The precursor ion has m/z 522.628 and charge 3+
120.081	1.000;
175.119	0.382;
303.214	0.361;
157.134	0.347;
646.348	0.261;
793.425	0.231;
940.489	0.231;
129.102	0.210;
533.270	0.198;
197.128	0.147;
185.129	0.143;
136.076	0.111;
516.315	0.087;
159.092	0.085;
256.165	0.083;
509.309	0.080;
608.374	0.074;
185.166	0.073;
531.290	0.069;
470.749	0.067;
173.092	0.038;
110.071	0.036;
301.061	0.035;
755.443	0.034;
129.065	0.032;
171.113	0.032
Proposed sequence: QLLTAVFFLDDKR
Conf.: 0.50
Also possible: QLLTAVFFIDDKR, 0.50
Assignments (best match): [(120.08, "immonium F"), (171.11, "int AV"), (173.09, "int TA"), (175.12, "y1"), (303.21, "y2"), (470.75, "y7 2+"), (509.31, "b5-H2O"), (533.27, "y4"), (608.37, "b6-H2O"), (646.35, "y5"), (755.44, "b7-H2O"), (793.43, "y6"), (940.49, "y7")]

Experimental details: The origin of the sample is Pseudomonas putida KT2440. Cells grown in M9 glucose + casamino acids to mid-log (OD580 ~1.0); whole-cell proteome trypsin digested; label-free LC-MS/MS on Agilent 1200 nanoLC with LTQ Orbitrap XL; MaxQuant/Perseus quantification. Sample conditions: strain: PaW85 (KT2440 isogenic); material: whole cells; genotype: wild type; medium: M9 glucose + casamino acids; time: mid-log phase. Protein cleavage by trypsin. Tandem mass spectra were obtained on LTQ Orbitrap XL.